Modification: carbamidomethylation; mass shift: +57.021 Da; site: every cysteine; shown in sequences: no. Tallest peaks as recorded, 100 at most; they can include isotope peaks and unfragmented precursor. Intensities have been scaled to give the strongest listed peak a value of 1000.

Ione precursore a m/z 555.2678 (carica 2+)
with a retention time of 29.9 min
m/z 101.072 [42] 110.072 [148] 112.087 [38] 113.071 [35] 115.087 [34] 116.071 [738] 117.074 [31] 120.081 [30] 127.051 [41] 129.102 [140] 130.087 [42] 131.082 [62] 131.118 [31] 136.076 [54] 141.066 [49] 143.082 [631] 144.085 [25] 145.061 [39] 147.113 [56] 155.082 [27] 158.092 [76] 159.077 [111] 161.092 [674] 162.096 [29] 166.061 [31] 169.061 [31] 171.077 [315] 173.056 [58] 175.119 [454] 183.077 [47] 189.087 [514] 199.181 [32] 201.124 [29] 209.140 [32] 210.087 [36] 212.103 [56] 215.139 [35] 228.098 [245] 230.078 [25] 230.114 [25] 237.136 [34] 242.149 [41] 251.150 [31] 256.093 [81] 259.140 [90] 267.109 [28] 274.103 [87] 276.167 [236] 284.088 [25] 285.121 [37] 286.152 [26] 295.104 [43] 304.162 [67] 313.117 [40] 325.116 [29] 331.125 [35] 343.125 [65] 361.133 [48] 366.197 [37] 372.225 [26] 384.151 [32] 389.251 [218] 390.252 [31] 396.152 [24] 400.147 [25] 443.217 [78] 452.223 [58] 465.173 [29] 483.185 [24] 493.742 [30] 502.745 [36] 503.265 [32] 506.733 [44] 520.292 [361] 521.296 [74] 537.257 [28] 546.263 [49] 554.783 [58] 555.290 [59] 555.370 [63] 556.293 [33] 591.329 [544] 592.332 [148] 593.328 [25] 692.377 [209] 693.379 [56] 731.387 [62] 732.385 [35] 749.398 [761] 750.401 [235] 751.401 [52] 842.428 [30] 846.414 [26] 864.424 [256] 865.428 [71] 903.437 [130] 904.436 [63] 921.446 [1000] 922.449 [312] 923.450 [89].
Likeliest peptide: STGDGTAMITR
P(correct): 99%
Error: +2.5 ppm
Explained intensity: 72%
Cleavages seen: 9 of 10
Source protein: Succinate dehydrogenase [ubiquinone] flavoprotein subunit, mitochondrial (SDHA, P31040)
Position in protein: 272-282
Peak labels: 921.446 [y9], 749.398 [y7], 161.092 [a2], 591.329 [y5], 189.087 [b2], 175.119 [y1], 520.292 [y4], 171.077 [b2-H2O], 922.449 [y9+i], 864.424 [y8], 228.098 [b3-H2O], 276.167 [y2], 750.401 [y7+i], 389.251 [y3], 692.377 [y6], 592.332 [y5+i], 903.437 [y9-H2O], 159.077 [internal TG], 259.140 [y2-NH3], 923.450 [y9+2i], 274.103 [internal TGD], 256.093 [internal TGD-H2O], 158.092 [y1-NH3], 521.296 [y4+i], 865.428 [y8+i], 343.125 [b4-H2O], 904.436 [y9-H2O+i], 131.082 [internal TG-CO], 731.387 [y7-H2O], 452.223 [y9-H2O(2+)], 173.056 [internal GD], 212.103 [internal GTA-H2O], 693.379 [y6+i], 751.401 [y7+2i], 141.066 [internal TG-H2O], 546.263 [p-H2O(2+)], 361.133 [b4], 145.061 [internal GD-CO], 112.087 [imm(R-NH3)], 366.197 [y7-H2O(2+)], 502.745 [y10-H2O(2+)], 732.385 [y7-H2O+i], 215.139 [internal IT], 331.125 [internal TGDG], 503.265 [y4-NH3], 390.252 [y3+i], 162.096 [a2+i], 372.225 [y3-NH3], 846.414 [y8-H2O], 400.147 [b5-H2O], 230.078 [internal GDG], 230.114 [internal GTA]

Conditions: The sample was sourced from Homo sapiens. Conditions of this sample: method: Q Exactive, LC-MS/MS. The data were collected using HCD fragmentation.